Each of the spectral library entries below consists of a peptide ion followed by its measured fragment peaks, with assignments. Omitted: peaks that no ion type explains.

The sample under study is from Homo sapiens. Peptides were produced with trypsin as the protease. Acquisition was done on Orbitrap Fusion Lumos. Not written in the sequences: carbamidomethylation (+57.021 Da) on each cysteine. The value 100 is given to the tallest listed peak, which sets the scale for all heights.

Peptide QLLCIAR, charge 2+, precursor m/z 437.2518
101.071 7 [a1]; 133.043 18 [immonium C(cam)]; 175.119 53 [y1];
214.155 23 [a2]; 224.139 17 [b2-18]; 229.129 6 [y2-17];
246.156 22 [y2]; 260.139 6 [y4(2+)]; 359.240 32 [y3];
428.247 50 [parent-18(2+)]; 519.271 97 [y4]; 632.355 100 [y5];
745.439 13 [y6]
How sure: highly likely, 85%
Not ruled out: QLLCLAR [less likely, 15%]

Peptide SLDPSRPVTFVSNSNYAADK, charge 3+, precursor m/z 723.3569
173.128 100 [a2]; 201.123 25 [b2]; 202.082 6 [int SN];
221.129 5 [int TF-28]; 249.124 6 [int TF]; 262.140 12 [y2];
316.151 16 [b3]; 333.177 14 [y3]; 404.217 15 [y4];
567.276 8 [y5]; 638.365 8 [int PSRPVT]; 681.323 7 [y6];
768.361 18 [y7]; 852.463 5 [b8]; 882.404 16 [y8];
918.465 14 [b17(2+)]; 926.969 51 [y17(2+)]; 935.501 10 [b9-18];
952.410 7 [y9-17]; 953.508 18 [b9]; 969.435 49 [y9];
975.985 5 [y18-17(2+)]; 984.484 19 [y18(2+)]; 984.989 25 [y18(2+) 13C];
1068.509 7 [y10]; 1100.582 23 [b10]; 1286.667 5 [b12]
How sure: almost certain, 99%

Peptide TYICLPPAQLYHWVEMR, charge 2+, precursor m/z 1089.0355
175.118 8 [y1]; 237.124 17 [a2]; 265.118 24 [b2];
274.121 13 [int IC]; 306.156 8 [y2]; 378.201 16 [b3];
507.289 10 [int PPAQL]; 520.225 6 [b4-18]; 538.233 11 [b4];
763.879 30 [y12(2+)]; 764.384 35 [y12(2+) 13C]; 857.406 9 [y6];
1020.468 9 [y7]; 1429.705 18 [y11]; 1509.728 9 [y12-17];
1526.753 100 [y12]
How sure: almost certain, 99%